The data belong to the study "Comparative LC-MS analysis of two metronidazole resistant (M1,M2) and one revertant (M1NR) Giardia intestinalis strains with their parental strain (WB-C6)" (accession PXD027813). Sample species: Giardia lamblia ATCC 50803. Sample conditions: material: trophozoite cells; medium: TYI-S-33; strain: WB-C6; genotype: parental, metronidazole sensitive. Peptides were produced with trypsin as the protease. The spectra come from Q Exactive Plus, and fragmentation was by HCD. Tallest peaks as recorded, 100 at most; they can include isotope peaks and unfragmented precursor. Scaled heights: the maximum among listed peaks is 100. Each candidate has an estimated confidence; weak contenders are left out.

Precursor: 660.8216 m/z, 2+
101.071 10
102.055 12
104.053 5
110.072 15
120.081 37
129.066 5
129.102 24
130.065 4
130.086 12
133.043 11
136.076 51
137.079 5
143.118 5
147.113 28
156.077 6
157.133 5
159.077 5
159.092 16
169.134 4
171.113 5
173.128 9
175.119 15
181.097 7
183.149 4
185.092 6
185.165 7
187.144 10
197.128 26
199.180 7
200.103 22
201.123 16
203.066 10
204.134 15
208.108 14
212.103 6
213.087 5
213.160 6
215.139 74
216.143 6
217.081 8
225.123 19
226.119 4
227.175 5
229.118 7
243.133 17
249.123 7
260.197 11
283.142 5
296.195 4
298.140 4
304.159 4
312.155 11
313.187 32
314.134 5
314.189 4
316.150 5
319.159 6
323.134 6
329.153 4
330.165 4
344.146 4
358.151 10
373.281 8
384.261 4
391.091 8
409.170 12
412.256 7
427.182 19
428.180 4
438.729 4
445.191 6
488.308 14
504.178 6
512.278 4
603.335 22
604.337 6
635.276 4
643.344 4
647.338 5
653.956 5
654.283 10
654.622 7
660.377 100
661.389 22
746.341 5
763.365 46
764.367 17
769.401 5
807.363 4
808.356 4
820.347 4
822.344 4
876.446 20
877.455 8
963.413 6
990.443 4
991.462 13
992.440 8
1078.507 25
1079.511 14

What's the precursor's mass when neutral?
Taking the proton mass 1.00728 off the m/z and then multiplying by 2 gives 1319.629 Da.

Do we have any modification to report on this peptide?
Yes: carbamidomethylation on C6 and deamidation on N7.

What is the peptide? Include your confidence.
ELSDIC[Carbamidomethyl]N[Deamidated]DILK
Confidence in the match: 99%
Lower-ranked matches: none in contention

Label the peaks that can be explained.
102.06 a1, 129.10 y1-H2O, 130.09 y1-NH3, 133.04 immonium C(cam), 147.11 y1, 215.14 a2, 216.14 a2 isotope, 225.12 b2-H2O, 243.13 b2, 260.20 y2, 298.14 int. LSD-H2O, 312.16 b3-H2O, 316.15 int. LSD, 330.17 b3, 344.15 int. N[Deamidated]DI, 373.28 y3, 391.09 int. C[Carbamidomethyl]N[Deamidated]D, 427.18 b4-H2O, 438.73 y7++, 445.19 b4, 488.31 y4, 504.18 int. DIC[Carbamidomethyl]N[Deamidated], 603.34 y5, 604.34 y5 isotope, 746.34 y6-NH3, 763.37 y6, 764.37 y6 isotope, 876.45 y7, 877.46 y7 isotope, 1078.51 y9, 1079.51 y9 isotope